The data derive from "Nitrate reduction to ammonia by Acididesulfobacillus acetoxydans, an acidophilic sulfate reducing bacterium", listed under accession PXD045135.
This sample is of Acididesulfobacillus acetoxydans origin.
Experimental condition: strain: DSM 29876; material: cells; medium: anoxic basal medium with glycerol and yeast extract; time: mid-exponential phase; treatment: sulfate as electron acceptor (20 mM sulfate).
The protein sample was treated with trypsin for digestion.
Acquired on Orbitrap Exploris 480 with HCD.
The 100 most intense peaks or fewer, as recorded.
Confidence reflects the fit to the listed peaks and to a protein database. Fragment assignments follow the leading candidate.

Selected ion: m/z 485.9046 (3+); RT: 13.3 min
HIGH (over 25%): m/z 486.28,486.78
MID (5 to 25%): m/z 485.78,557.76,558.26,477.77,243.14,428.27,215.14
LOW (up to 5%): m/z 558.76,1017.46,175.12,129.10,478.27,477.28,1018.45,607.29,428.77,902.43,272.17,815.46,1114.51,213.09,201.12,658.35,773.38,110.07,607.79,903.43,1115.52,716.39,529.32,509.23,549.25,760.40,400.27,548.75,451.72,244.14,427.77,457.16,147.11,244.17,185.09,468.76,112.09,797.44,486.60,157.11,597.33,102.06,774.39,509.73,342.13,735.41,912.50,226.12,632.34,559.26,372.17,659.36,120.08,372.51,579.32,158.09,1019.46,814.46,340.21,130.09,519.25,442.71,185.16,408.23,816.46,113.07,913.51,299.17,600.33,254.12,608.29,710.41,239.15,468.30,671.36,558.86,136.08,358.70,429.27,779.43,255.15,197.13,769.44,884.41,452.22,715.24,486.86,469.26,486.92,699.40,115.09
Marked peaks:
ion	m/z
y1	175.12
y2	272.17
y3	400.27
y4	529.32
y5	658.35
y6	773.38
y7	902.43
y7^2	451.72
y8	1017.46
y8^2	509.23
y9	1114.51
y9^2	557.76
y9^3	372.17
y10^2	607.29
b2	243.14
y1-H2O	157.11
y1-NH3	158.09
y2-NH3	255.15
y7-H2O	884.41
y7-H2O^2	442.71
y9-H2O^2	548.75
a2	215.14
int. PD-CO	185.09
int. VP	197.13
int. PD	213.09
int. PDE	342.13
int. PDED	457.16
Imm-E	102.06
Imm-R-NH3	112.09
b2 isotope	244.14
y9^3 isotope	372.51
y7^2 isotope	452.22
y8^2 isotope	509.73
y9-H2O^2 isotope	549.25
y9^2 isotope	558.26
y9^2 2nd isotope	558.76
y9^2 3rd isotope	559.26
y10^2 isotope	607.79
y10^2 2nd isotope	608.29
y5 isotope	659.36
y6 isotope	774.39
y7 isotope	903.43
y8 isotope	1018.45
y8 2nd isotope	1019.46
y9 isotope	1115.52
Best candidate: IEVPDEDEEKPR (99%)
Modifications: none | Elemental formula: C61H98N16O25 | Precursor mass error: +2.1 ppm | Share of listed intensity explained: 32% | Cleavages seen: 10 of 11 | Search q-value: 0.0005 | Neutral mass: 1454.692 Da | Cleavage: one end was not made by the enzyme